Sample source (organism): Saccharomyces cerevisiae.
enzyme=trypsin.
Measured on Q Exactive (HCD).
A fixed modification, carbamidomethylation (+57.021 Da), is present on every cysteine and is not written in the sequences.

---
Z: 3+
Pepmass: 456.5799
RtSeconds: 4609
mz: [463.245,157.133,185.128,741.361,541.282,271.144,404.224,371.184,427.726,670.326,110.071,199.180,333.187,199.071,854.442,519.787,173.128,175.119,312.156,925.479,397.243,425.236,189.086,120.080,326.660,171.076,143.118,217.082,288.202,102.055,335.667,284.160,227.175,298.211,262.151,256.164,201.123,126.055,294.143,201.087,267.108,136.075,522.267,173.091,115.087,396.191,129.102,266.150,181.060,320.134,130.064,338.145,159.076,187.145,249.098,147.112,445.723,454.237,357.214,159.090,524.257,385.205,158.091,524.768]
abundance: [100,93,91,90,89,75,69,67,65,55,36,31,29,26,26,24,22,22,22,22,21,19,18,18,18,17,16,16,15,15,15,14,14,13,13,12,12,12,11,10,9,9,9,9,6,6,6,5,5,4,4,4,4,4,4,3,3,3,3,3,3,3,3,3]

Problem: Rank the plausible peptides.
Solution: ESIIALAEHAASR
Est. probability: 0.99

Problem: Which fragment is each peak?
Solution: a1 = 102.06; imm(H) = 110.07; int. IA-CO = 157.13; y1-NH3 = 158.09; int. AS = 159.08; int. AE-CO = 173.09; int. SI-CO = 173.13; y1 = 175.12; int. IA = 185.13; a2 = 189.09; b2-H2O = 199.07; int. II-CO = 199.18; int. AE = 201.09; int. SI = 201.12; b2 = 217.08; int. II = 227.18; int. EH-H2O = 249.10; int. ALA = 256.16; y2 = 262.15; int. EH = 267.11; y5²⁺ = 271.14; int. IIA = 298.21; b3-H2O = 312.16; int. AEH-H2O = 320.13; y6-H2O²⁺ = 326.66; y3 = 333.19; y6²⁺ = 335.67; int. AEH = 338.15; y7²⁺ = 371.18; int. ALAE = 385.21; y4 = 404.22; b4-H2O = 425.24; y8²⁺ = 427.73; y9-H2O²⁺ = 454.24; y9²⁺ = 463.25; y10²⁺ = 519.79; y5-NH3 = 524.26; y5 = 541.28; y6 = 670.33; y7 = 741.36; y8 = 854.44; y9 = 925.48

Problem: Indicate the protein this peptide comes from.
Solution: 2-isopropylmalate synthase (LEU4, P06208), residues 4 to 16.